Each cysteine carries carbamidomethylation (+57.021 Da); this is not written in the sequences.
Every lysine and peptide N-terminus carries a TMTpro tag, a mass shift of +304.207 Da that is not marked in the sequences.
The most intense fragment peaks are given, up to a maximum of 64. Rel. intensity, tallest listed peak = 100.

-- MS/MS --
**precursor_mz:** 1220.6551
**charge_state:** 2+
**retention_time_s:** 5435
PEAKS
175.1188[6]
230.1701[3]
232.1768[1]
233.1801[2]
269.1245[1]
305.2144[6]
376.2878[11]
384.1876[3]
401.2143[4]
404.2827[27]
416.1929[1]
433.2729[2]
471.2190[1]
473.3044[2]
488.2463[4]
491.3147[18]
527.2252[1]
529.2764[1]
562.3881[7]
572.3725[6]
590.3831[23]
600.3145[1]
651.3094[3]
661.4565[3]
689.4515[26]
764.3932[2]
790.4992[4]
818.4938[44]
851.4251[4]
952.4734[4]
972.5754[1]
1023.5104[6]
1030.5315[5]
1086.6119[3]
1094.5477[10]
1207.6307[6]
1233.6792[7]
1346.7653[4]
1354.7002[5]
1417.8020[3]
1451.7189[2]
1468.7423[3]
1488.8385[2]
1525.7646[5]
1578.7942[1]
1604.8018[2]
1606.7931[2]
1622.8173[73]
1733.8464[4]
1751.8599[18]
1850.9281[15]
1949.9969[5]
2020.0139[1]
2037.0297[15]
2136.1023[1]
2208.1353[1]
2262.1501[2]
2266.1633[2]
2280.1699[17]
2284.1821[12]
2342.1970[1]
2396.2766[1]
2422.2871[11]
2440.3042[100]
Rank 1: VSVVEPGNFIAATSLYSPER
Match probability: 99%
Modified residues: only the fixed ones
Elemental formula: C104[13C]7H175N25[15N]2O34
Monoisotopic mass: 2439.2970 Da
Precursor error: -0.6 ppm
Matched intensity: 88%
Backbone bonds with an ion: 18 of 19
Protein: D-beta-hydroxybutyrate dehydrogenase, mitochondrial (Bdh1, P29147)
Protein positions: 233-252
Precursor neutral mass: 2439.296 Da
Residues whose order the peaks leave open: P18-E19
Identified fragments:
2440.30 → p+
1622.82 → y15+
818.49 → b5+
404.28 → b1+
689.45 → b4+
590.38 → b3+
1751.86 → y16+
491.31 → b2+
2037.03 → y19+
1850.93 → y17+
376.29 → a1+
1094.55 → y10+
1233.68 → b9+
562.39 → a3+
305.21 → tag ion
572.37 → b3-H2O+
175.12 → y1+
1207.63 → y11+
1023.51 → y9+
1354.70 → y12+
1525.76 → y14+
1950.00 → y18+
790.50 → a5+
952.47 → y8+
1733.85 → y16-H2O+
851.43 → y7+
1346.77 → b10+
401.21 → y3+
488.25 → y4+
384.19 → y3-NH3+
651.31 → y5+
1086.61 → b8+
1417.80 → b11+
661.46 → a4+
1468.74 → y13+
1604.80 → y15-H2O+
764.39 → y6+
473.30 → b2-H2O+
1488.84 → b12+
1451.72 → y13-NH3+
471.22 → y4-NH3+
416.19 → PGNF internal
269.12 → PGN internal
972.58 → b7+
529.28 → PGNFI internal
2020.01 → y19-NH3+
600.31 → PGNFIA internal

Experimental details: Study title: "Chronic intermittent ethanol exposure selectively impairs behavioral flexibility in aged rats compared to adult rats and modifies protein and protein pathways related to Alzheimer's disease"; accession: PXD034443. Material from Rattus norvegicus was analysed. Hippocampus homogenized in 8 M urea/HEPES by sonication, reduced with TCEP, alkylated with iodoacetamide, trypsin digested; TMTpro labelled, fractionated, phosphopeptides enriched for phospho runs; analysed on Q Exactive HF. Conditions of this sample: material: hippocampus; time: aged (70 weeks old at start); tmt mix: ethanol gavage and water gavage rats; fraction: 8. The digest was prepared with trypsin. The instrument was Q Exactive HF.